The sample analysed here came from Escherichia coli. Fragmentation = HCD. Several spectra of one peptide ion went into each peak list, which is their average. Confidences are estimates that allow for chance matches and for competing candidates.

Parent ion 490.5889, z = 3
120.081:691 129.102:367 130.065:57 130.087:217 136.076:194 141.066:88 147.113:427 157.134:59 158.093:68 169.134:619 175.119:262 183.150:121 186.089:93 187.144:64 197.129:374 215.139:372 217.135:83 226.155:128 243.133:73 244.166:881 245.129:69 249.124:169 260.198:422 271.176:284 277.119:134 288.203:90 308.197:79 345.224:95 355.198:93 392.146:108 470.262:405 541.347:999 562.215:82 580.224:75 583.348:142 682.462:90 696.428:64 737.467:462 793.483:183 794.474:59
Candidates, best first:
- FEDSTPPLLPEPK - high
Mods: none
Monoisotopic mass: 1468.7450 Da
Cleavages seen: 9 of 12
Labelled peaks: 244.166 y2; 120.081 immonium F; 147.113 y1; 470.262 y4; 129.102 y1-18; 130.087 y1-17; 793.483 y7; 249.124 a2; 583.348 y5; 277.119 b2; 226.155 y2-18; 392.146 b3; 355.198 y3-18; 562.215 b5-18; 308.197 int. PPL; 580.224 b5; 696.428 y6; 794.474 y7 isotope